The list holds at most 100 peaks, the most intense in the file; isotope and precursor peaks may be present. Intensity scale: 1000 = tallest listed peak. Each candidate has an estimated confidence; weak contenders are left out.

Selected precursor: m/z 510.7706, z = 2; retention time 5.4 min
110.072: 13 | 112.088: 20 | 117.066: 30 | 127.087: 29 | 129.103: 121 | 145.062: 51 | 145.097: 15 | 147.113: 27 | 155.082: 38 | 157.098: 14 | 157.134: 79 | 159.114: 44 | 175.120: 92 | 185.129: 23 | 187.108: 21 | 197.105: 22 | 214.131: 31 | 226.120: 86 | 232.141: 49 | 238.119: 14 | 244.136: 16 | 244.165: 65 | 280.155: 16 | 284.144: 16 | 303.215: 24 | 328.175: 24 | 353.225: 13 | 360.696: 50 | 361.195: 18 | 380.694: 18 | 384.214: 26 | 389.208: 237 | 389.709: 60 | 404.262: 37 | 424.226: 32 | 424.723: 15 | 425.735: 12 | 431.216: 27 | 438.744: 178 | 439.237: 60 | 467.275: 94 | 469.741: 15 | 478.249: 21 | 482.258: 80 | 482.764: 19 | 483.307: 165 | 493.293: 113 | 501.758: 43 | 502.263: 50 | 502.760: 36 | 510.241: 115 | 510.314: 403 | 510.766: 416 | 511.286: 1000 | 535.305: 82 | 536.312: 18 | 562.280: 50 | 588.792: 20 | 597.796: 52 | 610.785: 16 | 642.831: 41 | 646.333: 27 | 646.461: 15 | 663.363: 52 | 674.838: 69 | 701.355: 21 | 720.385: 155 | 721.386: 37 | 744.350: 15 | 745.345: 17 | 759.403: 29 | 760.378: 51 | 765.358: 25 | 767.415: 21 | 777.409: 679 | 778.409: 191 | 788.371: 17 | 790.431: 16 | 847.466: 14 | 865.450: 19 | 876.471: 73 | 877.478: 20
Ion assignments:
ion	m/z
y_1 +R	175.120
y_2 +K	303.215
y_3 +T	404.262
y_4 +M	535.305
y_5 +Q	663.363
y_6 +G	720.385
y_6^2+	360.696
y_7 +G	777.409
y_7^2+	389.208
y_8 +V	876.471
y_8^2+	438.744
y_9^2+ +S	482.258
b_2 +GS	145.062
y_5-NH3	646.333
y_7-H2O	759.403
y_7-NH3	760.378
y_7-NH3^2+	380.694
b_3-H2O	226.120
a_2	117.066
precursor^2+	510.766
int. VG-CO	129.103
int. VG	157.098
int. SV-CO	159.114
int. SV	187.108
int. MTK	361.195
imm R-NH3	112.088
y_7^2+ 13C	389.709
y_9^2+ 13C	482.764
y_4 13C	536.312
y_6 13C	721.386
y_7 13C	778.409
y_8 13C	877.478
Candidate peptides:
  GSVGGQMTKR - very high
Molecular formula: C40H73N15O14S
Monoisotopic mass: 1019.5182 Da
Error: +8.3 ppm
Cleavages seen: 9 of 9
Observed mass: 1019.527 Da
Peptide ends: one end was not made by the enzyme
Order taken from the database: none

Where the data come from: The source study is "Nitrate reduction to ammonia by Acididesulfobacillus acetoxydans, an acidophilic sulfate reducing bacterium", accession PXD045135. Organism: Acididesulfobacillus acetoxydans. The sample: strain: DSM 29876; material: cells; medium: anoxic basal medium with glycerol and yeast extract; time: mid-exponential phase; treatment: sulfate as electron acceptor (20 mM sulfate). The protease used was trypsin. The instrument in this experiment was Orbitrap Exploris 480; ions were fragmented by HCD.